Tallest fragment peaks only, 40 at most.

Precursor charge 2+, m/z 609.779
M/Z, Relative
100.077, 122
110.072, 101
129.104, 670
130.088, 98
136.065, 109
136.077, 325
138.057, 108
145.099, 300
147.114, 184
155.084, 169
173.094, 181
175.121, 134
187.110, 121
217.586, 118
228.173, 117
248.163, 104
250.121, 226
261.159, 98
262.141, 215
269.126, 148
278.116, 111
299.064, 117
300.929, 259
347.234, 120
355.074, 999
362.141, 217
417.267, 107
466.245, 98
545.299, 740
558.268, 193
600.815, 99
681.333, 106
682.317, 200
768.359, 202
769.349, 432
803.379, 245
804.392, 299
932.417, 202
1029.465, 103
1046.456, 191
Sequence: ATNYSSTTMN(+0.98)K, 70%
Precursor neutral mass: 1217.543 Da
Fragment ions: y1-H2O at 129.104; y1-NH3 at 130.088; imm Y at 136.077; a2 at 145.099; y1 at 147.114; b2-H2O at 155.084; b2 at 173.094; y2 at 262.141; b3-H2O at 269.126; y6 at 682.317; y7 at 769.349; y8 at 932.417; y9 at 1046.456

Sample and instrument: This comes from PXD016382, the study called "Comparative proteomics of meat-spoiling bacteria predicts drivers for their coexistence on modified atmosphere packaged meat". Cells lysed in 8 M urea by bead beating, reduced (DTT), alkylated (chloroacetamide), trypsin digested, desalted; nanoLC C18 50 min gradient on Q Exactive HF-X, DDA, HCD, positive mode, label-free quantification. Sample conditions: material: bacterial cells; medium: meat simulation medium; time: exponential growth phase. Protease for the digest: trypsin. Precursors were fragmented using HCD; instrument: Q Exactive HF-X.